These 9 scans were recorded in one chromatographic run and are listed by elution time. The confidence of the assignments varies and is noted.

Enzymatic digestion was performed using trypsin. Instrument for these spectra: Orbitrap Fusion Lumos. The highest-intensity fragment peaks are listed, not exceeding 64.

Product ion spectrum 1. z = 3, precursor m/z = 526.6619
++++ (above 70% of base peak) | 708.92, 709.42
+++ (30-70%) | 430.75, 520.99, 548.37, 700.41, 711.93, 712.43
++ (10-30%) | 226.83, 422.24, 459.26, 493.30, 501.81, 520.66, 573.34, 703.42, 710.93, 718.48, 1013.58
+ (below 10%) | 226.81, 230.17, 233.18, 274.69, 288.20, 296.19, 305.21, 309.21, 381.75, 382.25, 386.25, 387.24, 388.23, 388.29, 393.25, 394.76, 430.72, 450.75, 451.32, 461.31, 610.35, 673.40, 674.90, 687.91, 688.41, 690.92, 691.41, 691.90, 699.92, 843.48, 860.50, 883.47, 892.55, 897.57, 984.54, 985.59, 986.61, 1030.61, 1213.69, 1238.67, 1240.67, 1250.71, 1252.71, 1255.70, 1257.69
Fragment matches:
ion	m/z
precursor-NH3 3+	520.99
b4 2+	430.75
y2	548.37
b5 2+	459.26
b4-NH3 2+	422.24
y4	718.48
precursor-H2O 3+	520.66
b6-NH3	1013.58
y1	451.32
b4	860.50
b4-NH3	843.48
cleaved tag	305.21
b5-NH3 2+	450.75
b2 2+	309.21
y2 2+	274.69
b6	1030.61
Assignment: [+304.2071]-RRQDGIPK[+304.2071] [90%]

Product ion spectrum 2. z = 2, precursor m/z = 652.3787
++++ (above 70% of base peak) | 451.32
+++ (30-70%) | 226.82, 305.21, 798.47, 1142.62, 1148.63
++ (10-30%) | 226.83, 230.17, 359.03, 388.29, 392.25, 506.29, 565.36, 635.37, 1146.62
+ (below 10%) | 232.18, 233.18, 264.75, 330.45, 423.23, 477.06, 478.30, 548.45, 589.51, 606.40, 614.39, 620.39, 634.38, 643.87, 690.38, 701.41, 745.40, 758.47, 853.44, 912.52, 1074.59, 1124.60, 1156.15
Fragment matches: none
Assignment: none found

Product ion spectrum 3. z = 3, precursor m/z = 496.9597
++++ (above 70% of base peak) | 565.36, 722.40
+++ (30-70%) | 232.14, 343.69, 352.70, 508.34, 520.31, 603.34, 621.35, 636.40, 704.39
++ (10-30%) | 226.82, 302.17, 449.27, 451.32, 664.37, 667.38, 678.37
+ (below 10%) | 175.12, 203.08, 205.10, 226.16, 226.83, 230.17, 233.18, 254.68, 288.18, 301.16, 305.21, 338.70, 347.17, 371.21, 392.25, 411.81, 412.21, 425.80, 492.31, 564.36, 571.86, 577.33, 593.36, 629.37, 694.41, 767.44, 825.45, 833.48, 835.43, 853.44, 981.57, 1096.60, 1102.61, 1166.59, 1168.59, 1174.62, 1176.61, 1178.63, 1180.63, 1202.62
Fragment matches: none
Assignment: no confident match
A peptide near this m/z would explain some peaks: [+304.2071]-SGATTMAGGK[+304.2071], charge 3, m/z 496.95; its peaks: b2 449.27, y1 451.32, y2 508.34, b3 520.31, y3 565.36, b4 621.35, y4 636.40, b5 722.40, y5 767.44, b6 853.44

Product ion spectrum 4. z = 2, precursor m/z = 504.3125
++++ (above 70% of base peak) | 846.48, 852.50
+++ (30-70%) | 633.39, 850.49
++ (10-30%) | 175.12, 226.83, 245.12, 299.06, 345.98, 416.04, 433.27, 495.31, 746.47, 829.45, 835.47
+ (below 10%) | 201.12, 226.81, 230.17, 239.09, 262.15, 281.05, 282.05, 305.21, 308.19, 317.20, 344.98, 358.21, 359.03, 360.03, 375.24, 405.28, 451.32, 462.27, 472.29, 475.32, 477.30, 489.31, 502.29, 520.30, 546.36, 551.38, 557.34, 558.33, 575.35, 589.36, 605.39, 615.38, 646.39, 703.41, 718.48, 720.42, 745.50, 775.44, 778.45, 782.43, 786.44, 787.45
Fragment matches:
ion	m/z
b4	633.39
y1	175.12
b5	746.47
precursor-H2O 2+	495.31
y2-NH3	245.12
b4-H2O	615.38
b3	520.30
y3	375.24
y3-NH3	358.21
cleaved tag	305.21
y2	262.15
a4	605.39
a5	718.48
y6	646.39
b3-H2O	502.29
Assignment: [+304.2071]-GGTLLSR [95%]

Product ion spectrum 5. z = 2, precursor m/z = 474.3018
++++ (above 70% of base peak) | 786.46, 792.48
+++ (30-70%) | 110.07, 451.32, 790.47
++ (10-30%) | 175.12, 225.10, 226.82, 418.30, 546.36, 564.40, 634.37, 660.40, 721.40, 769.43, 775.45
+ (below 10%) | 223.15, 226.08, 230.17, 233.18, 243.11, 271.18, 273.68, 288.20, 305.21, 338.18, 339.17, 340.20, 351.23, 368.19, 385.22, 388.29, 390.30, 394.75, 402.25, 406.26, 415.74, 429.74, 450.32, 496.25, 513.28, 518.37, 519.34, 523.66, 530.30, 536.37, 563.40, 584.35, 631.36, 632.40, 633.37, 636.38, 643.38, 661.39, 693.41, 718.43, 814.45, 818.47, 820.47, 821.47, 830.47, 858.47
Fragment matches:
ion	m/z
b5	660.40
y1	175.12
b1	418.30
b3	546.36
cleaved tag	305.21
y4-NH3	385.22
a1	390.30
y2-NH3	271.18
y6-NH3	513.28
y2	288.20
y6	530.30
y4	402.25
a5	632.40
a3	518.37
Assignment: [+304.2071]-LGAGGIR [35%]

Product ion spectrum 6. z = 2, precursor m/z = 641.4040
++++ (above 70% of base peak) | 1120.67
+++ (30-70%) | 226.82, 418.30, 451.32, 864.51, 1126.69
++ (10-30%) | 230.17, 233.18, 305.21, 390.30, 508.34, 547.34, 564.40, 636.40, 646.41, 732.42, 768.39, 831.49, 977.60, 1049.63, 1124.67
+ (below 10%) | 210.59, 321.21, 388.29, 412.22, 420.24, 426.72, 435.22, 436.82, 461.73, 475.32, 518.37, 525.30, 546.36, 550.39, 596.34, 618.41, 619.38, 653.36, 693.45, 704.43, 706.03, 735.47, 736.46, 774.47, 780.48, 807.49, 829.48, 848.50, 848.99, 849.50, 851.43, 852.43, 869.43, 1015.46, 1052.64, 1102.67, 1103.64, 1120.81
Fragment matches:
ion	m/z
y1	451.32
b1	418.30
y6	864.51
cleaved tag	305.21
a1	390.30
b5	732.42
b6	831.49
b3	546.36
y4	736.46
y2	550.39
b2	475.32
y5	807.49
a3	518.37
Assignment: [+304.2071]-IGAGEVK[+304.2071] [55%]

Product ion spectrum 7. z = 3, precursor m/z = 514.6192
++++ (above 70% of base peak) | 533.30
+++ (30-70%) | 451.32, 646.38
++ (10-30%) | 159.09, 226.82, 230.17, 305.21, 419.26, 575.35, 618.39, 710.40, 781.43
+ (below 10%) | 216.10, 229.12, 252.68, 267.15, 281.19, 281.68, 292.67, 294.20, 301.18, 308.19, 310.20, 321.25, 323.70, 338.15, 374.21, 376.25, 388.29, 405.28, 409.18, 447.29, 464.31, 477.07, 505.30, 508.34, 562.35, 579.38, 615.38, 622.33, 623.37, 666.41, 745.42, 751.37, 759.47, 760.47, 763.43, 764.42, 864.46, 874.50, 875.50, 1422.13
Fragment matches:
ion	m/z
b4	646.38
y1	451.32
b3	575.35
imm. W	159.09
a4	618.39
y4	710.40
cleaved tag	305.21
y2	508.34
b2	447.29
y3	623.37
b1	376.25
Assignment: [+304.2071]-AAQAWSDGK[+304.2071] [90%]
Further peaks fit a co-eluting peptide: [+304.2071]-NNLIDSQK[+304.2071], charge 3, m/z 513.97; its peaks: b2 533.30, y2 579.38, y3 666.41, b4 759.47, y4 781.43, b5 874.50

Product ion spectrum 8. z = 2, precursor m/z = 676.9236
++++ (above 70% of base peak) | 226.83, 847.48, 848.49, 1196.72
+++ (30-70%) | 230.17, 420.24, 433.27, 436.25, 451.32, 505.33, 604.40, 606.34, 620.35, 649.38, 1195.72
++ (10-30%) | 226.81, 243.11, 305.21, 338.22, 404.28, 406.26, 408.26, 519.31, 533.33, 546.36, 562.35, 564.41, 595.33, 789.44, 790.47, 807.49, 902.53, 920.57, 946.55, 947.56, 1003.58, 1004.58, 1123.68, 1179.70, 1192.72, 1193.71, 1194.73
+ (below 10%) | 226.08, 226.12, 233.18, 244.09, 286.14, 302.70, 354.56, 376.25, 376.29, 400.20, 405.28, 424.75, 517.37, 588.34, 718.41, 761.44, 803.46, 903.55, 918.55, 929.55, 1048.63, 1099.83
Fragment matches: none
Assignment: no confident match

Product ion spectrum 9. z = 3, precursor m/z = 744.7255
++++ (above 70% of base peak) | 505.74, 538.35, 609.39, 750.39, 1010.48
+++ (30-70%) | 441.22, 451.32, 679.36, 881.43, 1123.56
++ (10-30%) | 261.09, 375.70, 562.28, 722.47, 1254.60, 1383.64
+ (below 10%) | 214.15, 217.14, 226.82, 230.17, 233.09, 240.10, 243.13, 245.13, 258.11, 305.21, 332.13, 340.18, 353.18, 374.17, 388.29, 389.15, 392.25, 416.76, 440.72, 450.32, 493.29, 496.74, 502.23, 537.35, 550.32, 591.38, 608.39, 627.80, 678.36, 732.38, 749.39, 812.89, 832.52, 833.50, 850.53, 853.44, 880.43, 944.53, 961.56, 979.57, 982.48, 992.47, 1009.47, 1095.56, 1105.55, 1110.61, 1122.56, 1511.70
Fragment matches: none
Assignment: unassigned